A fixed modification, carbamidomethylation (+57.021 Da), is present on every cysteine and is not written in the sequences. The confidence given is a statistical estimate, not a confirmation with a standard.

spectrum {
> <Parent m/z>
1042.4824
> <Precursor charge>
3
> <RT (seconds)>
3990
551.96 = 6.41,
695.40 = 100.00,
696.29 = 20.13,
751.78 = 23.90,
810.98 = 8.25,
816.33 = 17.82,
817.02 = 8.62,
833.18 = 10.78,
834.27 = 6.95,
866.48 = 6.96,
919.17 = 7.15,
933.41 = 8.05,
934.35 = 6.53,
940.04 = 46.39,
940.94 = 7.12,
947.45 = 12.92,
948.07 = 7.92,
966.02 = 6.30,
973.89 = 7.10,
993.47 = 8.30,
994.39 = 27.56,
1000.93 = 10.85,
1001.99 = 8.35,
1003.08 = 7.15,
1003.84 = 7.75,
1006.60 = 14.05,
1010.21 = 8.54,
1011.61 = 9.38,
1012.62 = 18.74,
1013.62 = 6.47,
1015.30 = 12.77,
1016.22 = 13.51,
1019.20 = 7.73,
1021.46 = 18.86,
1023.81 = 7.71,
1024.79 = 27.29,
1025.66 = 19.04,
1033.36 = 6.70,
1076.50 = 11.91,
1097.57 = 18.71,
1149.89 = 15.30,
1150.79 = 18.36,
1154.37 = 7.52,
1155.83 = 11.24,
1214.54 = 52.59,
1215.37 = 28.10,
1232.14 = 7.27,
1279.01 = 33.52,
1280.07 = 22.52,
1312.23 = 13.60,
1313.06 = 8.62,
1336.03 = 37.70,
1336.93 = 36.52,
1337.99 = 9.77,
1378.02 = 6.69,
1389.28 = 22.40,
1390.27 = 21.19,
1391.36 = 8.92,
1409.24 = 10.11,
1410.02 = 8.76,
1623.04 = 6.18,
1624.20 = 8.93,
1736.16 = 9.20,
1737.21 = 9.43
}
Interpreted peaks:
- 695.40: y13++
- 751.78: y14++
- 816.33: y15++ or y7-NH3+
- 940.04: y24+++
- 947.45: y17++
- 1076.50: y19++
- 1149.89: y20++
- 1214.54: y21++
- 1279.01: y22++
- 1336.03: y23++
Peptide candidates:
1) SGYFNEEM(+15.99)EEYVEIPSDSGITFNVKPK (99%)
Modifications: oxidation on M8; Theoretical neutral mass: 3124.4223 Da; Explained intensity: 35%; Bond coverage: 9 of 26; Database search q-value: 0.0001; Neutral mass: 3124.425 Da; Stretches of unproven order: S1-Y3, Y11-E13, P15-K27

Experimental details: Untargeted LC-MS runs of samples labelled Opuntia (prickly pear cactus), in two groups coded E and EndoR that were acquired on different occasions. Peptides were produced with trypsin as the protease. Which fragmentation method? CID. Fragment m/z values are accurate only to about 0.5.